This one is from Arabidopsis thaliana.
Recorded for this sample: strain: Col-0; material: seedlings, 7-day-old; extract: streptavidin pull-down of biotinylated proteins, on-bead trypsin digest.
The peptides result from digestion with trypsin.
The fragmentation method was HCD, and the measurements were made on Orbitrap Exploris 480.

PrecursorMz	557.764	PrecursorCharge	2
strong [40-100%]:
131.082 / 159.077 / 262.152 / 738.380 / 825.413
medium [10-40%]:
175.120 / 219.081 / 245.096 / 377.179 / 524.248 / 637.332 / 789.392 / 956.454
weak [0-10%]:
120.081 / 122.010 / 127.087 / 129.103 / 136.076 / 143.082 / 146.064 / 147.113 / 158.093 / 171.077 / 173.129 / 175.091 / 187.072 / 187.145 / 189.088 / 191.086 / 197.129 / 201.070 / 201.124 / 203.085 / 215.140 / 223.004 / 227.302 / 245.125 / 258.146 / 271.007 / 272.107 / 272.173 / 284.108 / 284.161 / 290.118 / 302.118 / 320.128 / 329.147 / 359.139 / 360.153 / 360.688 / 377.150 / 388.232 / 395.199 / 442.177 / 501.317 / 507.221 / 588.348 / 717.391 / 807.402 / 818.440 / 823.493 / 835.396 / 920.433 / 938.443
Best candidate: SAMSTLFDSR, 0.99
Modified residues: none
Molecular formula: C46H75N13O17S
Share of listed intensity explained: 81%
Precursor neutral mass: 1113.513 Da
Order taken from the database: S1-A2
Fragment assignments: 120.081 immonium F; 131.082 a2; 158.093 y1-NH3; 159.077 b2; 171.077 internal-ST-H2O; 175.091 internal-AM-CO; 175.120 y1; 187.145 internal-TL-CO; 189.088 internal-ST; 191.086 internal-MS-CO; 197.129 internal-TL-H2O; 201.070 internal-MS-H2O; 203.085 internal-AM; 215.140 internal-TL; 219.081 internal-MS; 245.125 y2-NH3; 262.152 y2; 272.107 b3-H2O; 290.118 b3; 302.118 internal-MST-H2O; 320.128 internal-MST; 359.139 b4-H2O; 360.153 y3-NH3; 360.688 y6-H2O^2; 377.150 b4; 377.179 y3; 507.221 y4-NH3; 524.248 y4; 637.332 y5; 738.380 y6; 807.402 y7-H2O; 825.413 y7; 938.443 y8-H2O; 956.454 y8